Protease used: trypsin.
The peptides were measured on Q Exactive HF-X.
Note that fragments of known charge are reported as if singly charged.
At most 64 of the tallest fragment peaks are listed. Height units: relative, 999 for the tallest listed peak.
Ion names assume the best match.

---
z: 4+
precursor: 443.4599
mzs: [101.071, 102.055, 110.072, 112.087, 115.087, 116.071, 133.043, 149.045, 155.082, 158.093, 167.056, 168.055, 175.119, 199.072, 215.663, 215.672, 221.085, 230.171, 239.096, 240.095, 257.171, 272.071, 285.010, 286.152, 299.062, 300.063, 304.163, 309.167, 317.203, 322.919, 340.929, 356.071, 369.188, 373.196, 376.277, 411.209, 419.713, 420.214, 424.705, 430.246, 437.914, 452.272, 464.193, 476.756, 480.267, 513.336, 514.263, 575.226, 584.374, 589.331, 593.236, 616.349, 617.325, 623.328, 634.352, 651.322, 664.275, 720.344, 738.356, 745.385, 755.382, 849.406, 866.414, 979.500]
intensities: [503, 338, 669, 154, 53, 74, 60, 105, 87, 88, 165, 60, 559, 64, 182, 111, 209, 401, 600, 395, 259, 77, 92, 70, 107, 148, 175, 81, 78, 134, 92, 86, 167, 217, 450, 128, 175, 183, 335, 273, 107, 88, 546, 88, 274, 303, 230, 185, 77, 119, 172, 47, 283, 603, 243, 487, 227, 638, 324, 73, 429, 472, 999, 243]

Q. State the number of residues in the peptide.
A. A total of 14 residues.

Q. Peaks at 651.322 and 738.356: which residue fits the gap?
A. The match is serine (S): gap 87.034, residue mass 87.032.

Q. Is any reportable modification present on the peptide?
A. Yes. The peptide carries the following: carbamidomethylation on C12.

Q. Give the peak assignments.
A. 175.119: y1 +R; 304.163: y2 +E; 464.193: y3 +C(+57.02); 593.236: y4 +E; 664.275: y5 +A; 514.263: b4; 651.322: b5 +H; 738.356: b6 +S; 866.414: b7 +Q; 979.500: b8 +L; 158.093: y1-NH3; 286.152: y2-H2O; 575.226: y4-H2O; 720.344: b6-H2O; 424.705: b7-H2O²⁺; 623.328: a5; 101.071: imm. Q; 102.055: imm. E; 110.072: imm. H; 112.087: imm. R-NH3; 133.043: imm. C(cam)

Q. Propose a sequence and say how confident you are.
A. LREDHSQLQAEC(+57.02)ER 99%